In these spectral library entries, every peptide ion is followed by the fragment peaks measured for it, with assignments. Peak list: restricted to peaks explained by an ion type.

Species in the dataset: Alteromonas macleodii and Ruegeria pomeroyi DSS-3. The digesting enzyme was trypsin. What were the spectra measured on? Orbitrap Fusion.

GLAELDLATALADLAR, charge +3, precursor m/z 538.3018
> (155.081, 79) "int AT-H2O"
> (157.133, 114) "int LA-CO"
> (158.093, 49) "y1-NH3"
> (171.113, 439) "b2"
> (173.092, 203) "int AT"
> (175.119, 258) "y1"
> (185.128, 144) "int LA"
> (187.071, 64) "int AD"
> (201.087, 305) "int AE"
> (242.150, 156) "b3"
> (246.156, 93) "y2"
> (300.155, 190) "int DLA"
> (314.172, 70) "int LAE"
> (340.150, 74) "int ELD-H2O"
> (358.160, 59) "int ELD"
> (359.240, 523) "y3"
> (371.192, 114) "b4"
> (429.199, 120) "int AELD"
> (474.268, 487) "y4"
> (484.276, 46) "b5"
> (545.304, 1000) "y5"
> (581.295, 49) "b6-H2O"
> (599.302, 98) "b6"
> (658.388, 599) "y6"
> (712.386, 65) "b7"
> (729.425, 346) "y7"
> (830.473, 361) "y8"
> (866.463, 56) "b9-H2O"
> (883.498, 170) "y9-H2O"
> (901.511, 199) "y9"
> (1014.593, 49) "y10"
> (1111.607, 49) "y11-H2O"
> (1129.629, 57) "y11"
Probability correct: 0.99

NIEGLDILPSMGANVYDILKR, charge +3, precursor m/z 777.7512
> (175.119, 153) "y1"
> (185.093, 58) "int PS"
> (200.139, 1000) "a2"
> (201.124, 146) "int LD-CO"
> (228.134, 334) "b2"
> (229.119, 146) "int LD"
> (243.134, 55) "int IE"
> (286.139, 129) "int GLD"
> (342.203, 57) "int LDI"
> (357.176, 110) "b3"
> (397.171, 176) "b4-NH3"
> (399.224, 114) "int GLDI"
> (414.199, 76) "b4"
> (415.182, 161) "int EGLD"
> (510.256, 80) "b5-NH3"
> (529.381, 144) "y4"
> (644.410, 54) "y5"
> (732.386, 429) "y13++"
> (788.930, 109) "y14++"
> (789.432, 119) "y14++ 13C"
> (807.473, 154) "y6"
> (1020.586, 77) "y8"
> (1148.640, 206) "y10"
> (1279.682, 81) "y11"
> (1366.716, 110) "y12"
> (1463.766, 807) "y13"
> (1576.845, 89) "y14"
Probability correct: 0.99

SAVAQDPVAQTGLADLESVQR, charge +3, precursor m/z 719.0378
> (159.076, 396) "b2"
> (169.133, 166) "int PV-CO"
> (171.113, 155) "int AV"
> (175.119, 282) "y1"
> (197.128, 137) "int PV"
> (200.103, 228) "int AQ"
> (244.092, 148) "int QD"
> (258.145, 626) "b3"
> (268.165, 122) "int PVA"
> (286.151, 128) "y2-NH3"
> (303.177, 194) "y2"
> (312.155, 127) "int DPV"
> (315.130, 222) "int AQD"
> (329.181, 246) "b4"
> (383.191, 142) "int DPVA"
> (396.225, 143) "int PVAQ"
> (402.246, 134) "y3"
> (414.197, 112) "int VAQD"
> (457.240, 118) "b5"
> (489.278, 679) "y4"
> (572.266, 187) "b6"
> (618.319, 637) "y5"
> (669.319, 98) "b7"
> (731.403, 633) "y6"
> (768.387, 183) "b8"
> (839.425, 123) "b9"
> (846.430, 879) "y7"
> (917.467, 1000) "y8"
> (967.482, 87) "b10"
> (1030.551, 216) "y9"
> (1087.573, 467) "y10"
> (1125.552, 108) "b12"
> (1188.622, 354) "y11"
> (1387.720, 116) "y13"
Probability correct: 0.99

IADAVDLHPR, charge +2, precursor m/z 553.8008
> (157.133, 837) "a2"
> (159.076, 204) "int AD-CO"
> (175.119, 415) "y1"
> (185.128, 595) "b2"
> (187.071, 404) "int AD"
> (255.145, 138) "y2-NH3"
> (258.108, 349) "int ADA"
> (272.172, 666) "y2"
> (286.139, 102) "int DAV"
> (300.155, 677) "b3"
> (343.199, 98) "a4"
> (357.178, 102) "int ADAV"
> (371.192, 220) "b4"
> (409.230, 288) "y3"
> (497.259, 109) "y9++"
> (522.313, 1000) "y4"
> (637.341, 854) "y5"
> (736.409, 455) "y6"
> (807.445, 488) "y7"
> (905.454, 107) "y8-NH3"
> (922.472, 956) "y8"
> (993.510, 595) "y9"
Probability correct: 0.99